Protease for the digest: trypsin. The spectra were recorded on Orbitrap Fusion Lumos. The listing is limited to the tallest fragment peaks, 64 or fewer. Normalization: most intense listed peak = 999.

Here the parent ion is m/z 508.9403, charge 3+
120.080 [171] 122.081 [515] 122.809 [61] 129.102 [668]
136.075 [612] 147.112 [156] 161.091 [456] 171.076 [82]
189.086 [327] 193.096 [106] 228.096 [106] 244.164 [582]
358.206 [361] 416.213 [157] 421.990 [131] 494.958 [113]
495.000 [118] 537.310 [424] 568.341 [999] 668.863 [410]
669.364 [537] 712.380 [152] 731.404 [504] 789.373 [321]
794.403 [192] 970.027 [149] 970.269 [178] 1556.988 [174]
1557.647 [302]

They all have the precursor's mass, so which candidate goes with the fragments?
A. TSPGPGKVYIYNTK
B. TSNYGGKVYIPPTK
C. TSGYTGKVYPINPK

Choice C (TSGYTGKVYPINPK).

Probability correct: 99%
Explained peaks:
129.102: y1-H2O
136.075: Y immonium
147.112: y1
161.091: a2
171.076: b2-H2O
189.086: b2
228.096: b3-H2O
244.164: y2
358.206: y3
568.341: y5
668.863: y12++
669.364: y12++ isotope
712.380: y13++
731.404: y6
794.403: b8